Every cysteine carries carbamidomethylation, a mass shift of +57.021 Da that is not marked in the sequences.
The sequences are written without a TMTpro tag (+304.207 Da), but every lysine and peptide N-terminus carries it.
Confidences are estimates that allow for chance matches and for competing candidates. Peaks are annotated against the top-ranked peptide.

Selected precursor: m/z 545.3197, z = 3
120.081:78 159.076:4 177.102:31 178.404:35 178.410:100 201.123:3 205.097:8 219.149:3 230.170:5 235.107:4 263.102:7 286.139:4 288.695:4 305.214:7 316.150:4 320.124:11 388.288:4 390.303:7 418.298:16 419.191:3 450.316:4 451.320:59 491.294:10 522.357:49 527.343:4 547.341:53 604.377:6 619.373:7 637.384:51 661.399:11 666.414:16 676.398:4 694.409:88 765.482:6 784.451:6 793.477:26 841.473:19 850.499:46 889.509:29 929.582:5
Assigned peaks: 451.320 (y1 +K); 522.357 (y2 +A); 637.384 (y3 +D); 784.451 (y4 +F); 841.473 (y5 +G); 418.298 (b1 +L); 547.341 (b2 +E); 694.409 (b3 +F); 793.477 (b4 +V); 850.499 (b5 +G); 619.373 (y3-H2O); 676.398 (b3-H2O); 390.303 (a1); 666.414 (a3); 765.482 (a4); 177.102 (int GF-CO); 205.097 (int GF); 235.107 (int FD-CO); 263.102 (int FD); 320.124 (int GFD); 419.191 (int VGFD); 120.081 (imm. F); 305.214 (whole tag)
Top hit: LEFVGFDAK (prob. 99%)
PTMs: only the fixed ones; Molecular formula: C65[13C]14H122N12[15N]4O20; Calculated monoisotopic mass: 1632.9372 Da; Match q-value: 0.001; Protein match: Cullin-4B (CUL4B, Q13620); Protein's organism: Homo sapiens; Measured neutral mass: 1632.937 Da; Specificity: one end was not made by the enzyme

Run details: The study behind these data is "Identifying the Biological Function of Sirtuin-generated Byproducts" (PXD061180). Sample source (organism): Homo sapiens. Sample details: strain: HCT116; material: cell lysate; extract: soluble fraction after 48-58 °C heat gradient; multiplexed treatments: water control, O-acetyl-ADP-ribose, ADP-ribose, nicotinamide, NAD, AMP (1 mM each). Proteins were subjected to digestion with trypsin. Acquisition details: instrument Orbitrap Fusion Lumos, fragmentation HCD.